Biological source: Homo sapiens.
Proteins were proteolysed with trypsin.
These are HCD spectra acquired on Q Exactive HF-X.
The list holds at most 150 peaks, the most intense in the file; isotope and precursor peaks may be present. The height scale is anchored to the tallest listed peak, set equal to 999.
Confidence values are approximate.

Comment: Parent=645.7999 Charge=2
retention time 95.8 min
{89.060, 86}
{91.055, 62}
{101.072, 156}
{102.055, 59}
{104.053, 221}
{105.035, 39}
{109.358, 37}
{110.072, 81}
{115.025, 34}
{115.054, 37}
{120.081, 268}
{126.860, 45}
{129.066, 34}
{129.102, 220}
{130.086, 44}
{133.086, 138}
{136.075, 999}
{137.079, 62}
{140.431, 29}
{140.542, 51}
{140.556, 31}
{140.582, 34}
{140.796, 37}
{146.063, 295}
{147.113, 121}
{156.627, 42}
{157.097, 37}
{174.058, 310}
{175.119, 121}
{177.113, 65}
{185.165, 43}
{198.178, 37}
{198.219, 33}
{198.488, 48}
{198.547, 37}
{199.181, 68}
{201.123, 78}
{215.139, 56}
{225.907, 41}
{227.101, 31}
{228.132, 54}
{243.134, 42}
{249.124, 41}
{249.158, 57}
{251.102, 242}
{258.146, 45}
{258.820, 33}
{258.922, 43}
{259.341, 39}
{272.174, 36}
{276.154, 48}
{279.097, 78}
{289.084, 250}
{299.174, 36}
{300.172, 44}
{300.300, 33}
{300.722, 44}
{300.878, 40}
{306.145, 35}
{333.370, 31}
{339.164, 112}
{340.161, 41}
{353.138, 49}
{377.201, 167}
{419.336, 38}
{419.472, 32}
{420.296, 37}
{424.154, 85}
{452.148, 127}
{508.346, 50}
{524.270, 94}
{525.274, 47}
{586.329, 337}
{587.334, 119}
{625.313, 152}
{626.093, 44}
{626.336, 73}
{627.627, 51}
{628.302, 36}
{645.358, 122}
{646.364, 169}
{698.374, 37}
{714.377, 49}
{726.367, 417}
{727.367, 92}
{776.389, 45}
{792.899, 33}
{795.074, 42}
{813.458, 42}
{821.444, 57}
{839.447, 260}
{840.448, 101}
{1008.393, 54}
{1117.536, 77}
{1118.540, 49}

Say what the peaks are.
  102.055 imm. E
  104.053 imm. M
  120.081 imm. F
  129.102 y1-H2O+
  130.086 y1-NH3+
  136.075 imm. Y
  137.079 imm. Y iso1
  146.063 a1+
  147.113 y1+
  174.058 b1+
  215.139 int LT
  249.124 int TF
  251.102 int DY-CO
  258.146 y2-H2O+
  276.154 y2+
  279.097 int DY
  289.084 b2+
  377.201 y3+
  424.154 a3+
  452.148 b3+
  524.270 y4+
  525.274 y4+ iso1
  625.313 y5+
  726.367 y6+
  727.367 y6+ iso1
  821.444 y7-H2O+
  839.447 y7+
  840.448 y7+ iso1
  1117.536 y9+
  1118.540 y9+ iso1

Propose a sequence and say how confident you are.
(+42.01)-MDYLTTFTEK (99%)